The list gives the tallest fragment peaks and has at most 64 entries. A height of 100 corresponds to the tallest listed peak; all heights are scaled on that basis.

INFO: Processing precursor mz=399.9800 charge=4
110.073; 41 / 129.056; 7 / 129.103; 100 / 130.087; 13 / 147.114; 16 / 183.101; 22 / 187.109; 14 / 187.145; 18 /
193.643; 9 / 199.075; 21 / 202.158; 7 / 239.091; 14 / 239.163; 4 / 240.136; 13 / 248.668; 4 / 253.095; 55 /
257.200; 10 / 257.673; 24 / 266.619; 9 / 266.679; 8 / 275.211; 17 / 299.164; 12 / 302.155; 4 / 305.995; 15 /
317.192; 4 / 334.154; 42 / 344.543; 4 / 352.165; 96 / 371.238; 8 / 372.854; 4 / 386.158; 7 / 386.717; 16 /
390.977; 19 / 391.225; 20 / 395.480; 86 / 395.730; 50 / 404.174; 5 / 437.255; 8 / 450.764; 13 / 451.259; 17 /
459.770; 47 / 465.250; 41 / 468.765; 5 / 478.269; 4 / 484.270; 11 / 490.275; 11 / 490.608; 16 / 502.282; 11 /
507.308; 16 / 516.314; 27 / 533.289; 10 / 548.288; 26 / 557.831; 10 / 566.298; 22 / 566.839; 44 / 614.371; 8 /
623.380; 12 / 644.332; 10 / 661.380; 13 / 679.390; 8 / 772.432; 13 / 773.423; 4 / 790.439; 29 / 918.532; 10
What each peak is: 147.114 y1, 275.211 y2, 202.158 y3 2+, 266.679 y4 2+, 790.439 y6, 918.532 y7, 459.770 y7 2+, 516.314 y8 2+, 344.543 y8 3+, 566.839 y9 2+, 623.380 y10 2+, 253.095 b2, 352.165 b3, 465.250 b4, 566.298 b5, 679.390 b6, 468.765 b8 2+, 533.289 b9 2+, 484.270 b12 3+, 129.103 y1-H2O, 130.087 y1-NH3, 257.200 y2-H2O, 193.643 y3-NH3 2+, 257.673 y4-H2O 2+, 772.432 y6-H2O, 386.717 y6-H2O 2+, 450.764 y7-H2O 2+, 451.259 y7-NH3 2+, 507.308 y8-H2O 2+, 557.831 y9-H2O 2+, 614.371 y10-H2O 2+, 334.154 b3-H2O, 548.288 b5-H2O, 661.380 b6-H2O, 437.255 a4, 395.480 precursor-H2O 4+, 395.730 precursor-NH3 4+, 110.073 imm. H
Match: HDVLTLKEEEKKK [strong]
Mods: none
Elemental formula: C70H121N19O23
Mass error: +1.6 ppm
Share of listed intensity explained: 78%
Protein match: Caspase-5 (CASP5, P51878)
Residues: 90-102

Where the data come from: The specimen is from Homo sapiens. Digestion of the proteins employed trypsin. Fragmentation mode: HCD.